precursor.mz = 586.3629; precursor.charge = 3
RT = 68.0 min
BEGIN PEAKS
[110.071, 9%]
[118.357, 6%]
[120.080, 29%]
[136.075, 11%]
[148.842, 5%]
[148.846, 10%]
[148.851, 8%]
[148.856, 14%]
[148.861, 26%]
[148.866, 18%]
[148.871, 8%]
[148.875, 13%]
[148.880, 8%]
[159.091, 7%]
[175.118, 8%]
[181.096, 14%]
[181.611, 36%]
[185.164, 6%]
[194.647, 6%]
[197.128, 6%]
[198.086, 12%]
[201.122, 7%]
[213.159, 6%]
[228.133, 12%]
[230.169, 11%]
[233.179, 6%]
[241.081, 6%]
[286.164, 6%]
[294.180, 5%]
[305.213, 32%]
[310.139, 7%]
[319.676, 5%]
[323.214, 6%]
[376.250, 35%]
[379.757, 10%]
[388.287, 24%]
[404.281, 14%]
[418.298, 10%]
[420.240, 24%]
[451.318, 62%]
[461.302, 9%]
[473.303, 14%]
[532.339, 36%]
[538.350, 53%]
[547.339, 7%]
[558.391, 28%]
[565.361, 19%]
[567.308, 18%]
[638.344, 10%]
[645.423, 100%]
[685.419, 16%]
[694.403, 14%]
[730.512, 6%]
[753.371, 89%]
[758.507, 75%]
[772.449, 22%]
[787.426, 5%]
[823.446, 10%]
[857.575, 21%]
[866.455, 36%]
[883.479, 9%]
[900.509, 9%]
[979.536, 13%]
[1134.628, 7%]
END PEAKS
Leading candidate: (+304.21)-VGALLVQSFSK(+304.21) 0.99
PTMs: a TMTpro tag on the N-terminus and a TMTpro tag on K11
Molecular formula: C69[13C]14H139N15[15N]4O21
Calculated mass: 1756.0744 Da
Precursor mass error: -4.3 ppm
Explained intensity: 42%
Cleavages seen: 10 of 10
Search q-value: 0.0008
From protein: Rho guanine nucleotide exchange factor 17 (ARHGEF17, Q96PE2)
Taxon: Homo sapiens
Neutral mass: 1756.067 Da
Residues the ladder does not order: none
Assignments:
BEGIN PEAKS
[110.071, 9%] "unassigned"
[118.357, 6%] "unassigned"
[120.080, 29%] "immonium F"
[136.075, 11%] "unassigned"
[148.842, 5%] "unassigned"
[148.846, 10%] "unassigned"
[148.851, 8%] "unassigned"
[148.856, 14%] "unassigned"
[148.861, 26%] "unassigned"
[148.866, 18%] "unassigned"
[148.871, 8%] "unassigned"
[148.875, 13%] "unassigned"
[148.880, 8%] "unassigned"
[159.091, 7%] "unassigned"
[175.118, 8%] "unassigned"
[181.096, 14%] "unassigned"
[181.611, 36%] "unassigned"
[185.164, 6%] "unassigned"
[194.647, 6%] "unassigned"
[197.128, 6%] "unassigned"
[198.086, 12%] "unassigned"
[201.122, 7%] "unassigned"
[213.159, 6%] "unassigned"
[228.133, 12%] "unassigned"
[230.169, 11%] "unassigned"
[233.179, 6%] "unassigned"
[241.081, 6%] "unassigned"
[286.164, 6%] "unassigned"
[294.180, 5%] "unassigned"
[305.213, 32%] "cleaved tag"
[310.139, 7%] "unassigned"
[319.676, 5%] "unassigned"
[323.214, 6%] "unassigned"
[376.250, 35%] "unassigned"
[379.757, 10%] "unassigned"
[388.287, 24%] "unassigned"
[404.281, 14%] "b1"
[418.298, 10%] "unassigned"
[420.240, 24%] "unassigned"
[451.318, 62%] "y1"
[461.302, 9%] "b2"
[473.303, 14%] "unassigned"
[532.339, 36%] "b3"
[538.350, 53%] "y2"
[547.339, 7%] "unassigned"
[558.391, 28%] "unassigned"
[565.361, 19%] "unassigned"
[567.308, 18%] "unassigned"
[638.344, 10%] "unassigned"
[645.423, 100%] "b4"
[685.419, 16%] "y3"
[694.403, 14%] "unassigned"
[730.512, 6%] "a5"
[753.371, 89%] "unassigned"
[758.507, 75%] "b5"
[772.449, 22%] "y4"
[787.426, 5%] "unassigned"
[823.446, 10%] "unassigned"
[857.575, 21%] "b6"
[866.455, 36%] "unassigned"
[883.479, 9%] "y5-NH3"
[900.509, 9%] "y5"
[979.536, 13%] "unassigned"
[1134.628, 7%] "unassigned"
END PEAKS

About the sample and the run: Biological source: Homo sapiens. Sample details: material: Merkel cell carcinoma cells. Protease used: trypsin. Mass spectrometer Orbitrap Eclipse, fragmentation HCD.